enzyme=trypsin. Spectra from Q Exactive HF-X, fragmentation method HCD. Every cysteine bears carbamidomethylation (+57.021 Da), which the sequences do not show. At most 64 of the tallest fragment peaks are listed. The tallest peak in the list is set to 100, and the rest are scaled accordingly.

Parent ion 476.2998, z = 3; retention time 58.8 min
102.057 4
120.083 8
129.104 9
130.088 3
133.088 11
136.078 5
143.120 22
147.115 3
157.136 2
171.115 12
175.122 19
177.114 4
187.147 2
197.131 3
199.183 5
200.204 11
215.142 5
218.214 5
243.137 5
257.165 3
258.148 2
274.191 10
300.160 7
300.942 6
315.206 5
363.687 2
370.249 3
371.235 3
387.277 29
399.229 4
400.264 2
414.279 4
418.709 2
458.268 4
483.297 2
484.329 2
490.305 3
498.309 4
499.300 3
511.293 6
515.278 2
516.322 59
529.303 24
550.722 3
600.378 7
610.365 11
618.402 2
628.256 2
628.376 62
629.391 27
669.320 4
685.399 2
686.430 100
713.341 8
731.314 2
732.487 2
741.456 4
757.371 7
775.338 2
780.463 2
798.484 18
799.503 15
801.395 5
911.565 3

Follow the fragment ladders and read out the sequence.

The precursor is at m/z 476.2998, its charge is 3+, and its neutral mass is 1425.878 Da.

y ions read from the C-terminal end; the starting point is water plus a proton (19.018):
y1 175.122: +156.104 = R
y2 274.191: +99.069 = V
y3 387.277: +113.086 = L/I
y4 516.322: +129.045 = E
y6 686.430: +170.108 = a gap (could be A + V, or G + L/I, in either order)
Subtracting the last y ion from MH+: 740.45 = a gap, left open

Beginning at a proton (1.007), read the b ions from the N-terminus:
b 414.279: +413.272 = a gap, left open
b 529.303: +115.024 = D
b 628.376: +99.073 = V
b 741.456: +113.080 = L/I
b 798.484: +57.028 = G
b 911.565: +113.081 = L/I

The steps fix <413.272>DVLGLELVR, where a mass stands for residues that they leave open. Each L may be isoleucine.

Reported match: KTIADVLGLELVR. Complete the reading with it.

KTIA weighs 413.264, for the gap of 413.272.
The peptide's calculated mass is 1425.856 Da.

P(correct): 0.99
Ions assigned: 686.430 [y(6)], 628.376 [b(6)], 516.322 [y(4)], 387.277 [y(3)], 529.303 [b(5)], 143.120 [internal-LG-CO], 175.122 [y(1)], 798.484 [b(8)], 171.115 [internal-LG], 610.365 [b(6)-H2O], 274.191 [y(2)], 300.160 [internal-IAD], 600.378 [a(6)], 511.293 [b(5)-H2O], 243.137 [internal-LE], 315.206 [y(5)++], 215.142 [internal-TI], 498.309 [y(4)-H2O], 741.456 [b(7)], 399.229 [internal-IADV], 102.057 [imm E], 414.279 [b(4)], 257.165 [y(2)-NH3], 370.249 [y(3)-NH3], 499.300 [y(4)-NH3], 371.235 [b(7)++], 197.131 [internal-TI-H2O], 911.565 [b(9)], 187.147 [internal-TI-CO], 400.264 [y(7)++], 780.463 [b(8)-H2O]